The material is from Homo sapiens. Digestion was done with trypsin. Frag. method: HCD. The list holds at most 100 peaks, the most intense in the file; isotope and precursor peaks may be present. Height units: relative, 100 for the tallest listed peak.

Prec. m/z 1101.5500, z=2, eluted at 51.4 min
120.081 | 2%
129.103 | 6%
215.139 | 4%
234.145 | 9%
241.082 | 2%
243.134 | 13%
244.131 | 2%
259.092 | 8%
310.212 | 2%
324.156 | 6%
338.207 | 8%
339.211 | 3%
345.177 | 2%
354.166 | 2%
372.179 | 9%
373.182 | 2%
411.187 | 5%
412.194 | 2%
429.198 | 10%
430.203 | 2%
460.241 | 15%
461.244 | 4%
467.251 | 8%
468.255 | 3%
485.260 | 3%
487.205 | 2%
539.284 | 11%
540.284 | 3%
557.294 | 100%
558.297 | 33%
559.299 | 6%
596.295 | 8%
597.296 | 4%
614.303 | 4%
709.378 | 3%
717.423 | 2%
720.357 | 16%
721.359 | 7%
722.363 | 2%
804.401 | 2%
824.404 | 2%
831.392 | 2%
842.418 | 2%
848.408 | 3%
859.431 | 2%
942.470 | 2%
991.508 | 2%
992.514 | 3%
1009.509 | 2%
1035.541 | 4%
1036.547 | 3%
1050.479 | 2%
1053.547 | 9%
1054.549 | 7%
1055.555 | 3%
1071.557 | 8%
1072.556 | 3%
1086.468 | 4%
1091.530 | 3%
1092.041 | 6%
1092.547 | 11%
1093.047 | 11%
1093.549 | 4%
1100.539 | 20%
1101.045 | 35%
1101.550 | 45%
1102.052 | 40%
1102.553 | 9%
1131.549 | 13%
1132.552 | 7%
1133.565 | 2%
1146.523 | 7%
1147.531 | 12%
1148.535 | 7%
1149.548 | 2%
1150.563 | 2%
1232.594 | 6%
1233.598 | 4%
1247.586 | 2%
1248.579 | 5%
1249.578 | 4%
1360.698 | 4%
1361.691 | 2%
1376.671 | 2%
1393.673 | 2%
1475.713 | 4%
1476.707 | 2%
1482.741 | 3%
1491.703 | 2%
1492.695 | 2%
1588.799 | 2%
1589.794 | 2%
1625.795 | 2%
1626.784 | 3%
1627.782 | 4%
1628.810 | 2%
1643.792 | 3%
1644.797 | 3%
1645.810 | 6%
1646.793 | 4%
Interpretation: Q[Deamidated]LLEELDKTPWQYPPESK (prob. 0.99)
Modified residues: deamidation on Q1 | Elemental formula: C101H152N22O33 | Theoretical neutral mass: 2201.0892 Da | Precursor error: -1.7 ppm | Share of listed intensity explained: 76% | Source protein: 2-hydroxyacyl-CoA lyase 1 (HACL1, Q9UJ83) | Protein's organism: Homo sapiens | Residues whose order the peaks leave open: Q1-L2, L3-E4, P10-W11, P15-E16, S17-K18
Peaks accounted for: 234.145 = y2 +SK; 460.241 = y4 +PE; 557.294 = y5 +P; 720.357 = y6 +Y; 848.408 = y7 +Q; 1131.549 = y9 +PW; 1232.594 = y10 +T; 1360.698 = y11 +K; 1475.713 = y12 +D; 1588.799 = y13 +L; 859.431 = y14 2+ +E; 243.134 = b2 +Q[Deamidated]L; 485.260 = b4 +LE; 614.303 = b5 +E; 842.418 = b7 +LD; 1071.557 = b9 +KT; 1482.741 = b12 +PWQ; 1645.810 = b13 +Y; 129.103 = y1-H2O; 345.177 = y3-H2O; 539.284 = y5-H2O; 831.392 = y7-NH3; 338.207 = b3-H2O; 467.251 = b4-H2O; 596.295 = b5-H2O; 709.378 = b6-H2O; 824.404 = b7-H2O; 1053.547 = b9-H2O; 1627.782 = b13-H2O; 215.139 = a2; 1092.547 = precursor-H2O 2+; 1101.550 = precursor 2+; 241.082 = int. EE-H2O; 244.131 = int. DK; 259.092 = int. EE; 324.156 = int. PPE; 354.166 = int. LEE-H2O; 372.179 = int. LEE; 411.187 = int. PPES; 487.205 = int. EELD; 339.211 = b3-H2O M+1; 373.182 = int. LEE M+1; 412.194 = int. PPES M+1; 461.244 = y4 M+1; 468.255 = b4-H2O M+1; 540.284 = y5-H2O M+1; 558.297 = y5 M+1; 559.299 = y5 M+2; 597.296 = b5-H2O M+1; 721.359 = y6 M+1; 722.363 = y6 M+2; 1054.549 = b9-H2O M+1; 1055.555 = b9-H2O M+2; 1072.556 = b9 M+1; 1093.047 = precursor-H2O 2+ M+1; 1093.549 = precursor-H2O 2+ M+2; 1102.052 = precursor 2+ M+1; 1102.553 = precursor 2+ M+2; 1132.552 = y9 M+1; 1133.565 = y9 M+2; 1233.598 = y10 M+1; 1361.691 = y11 M+1; 1476.707 = y12 M+1; 1589.794 = y13 M+1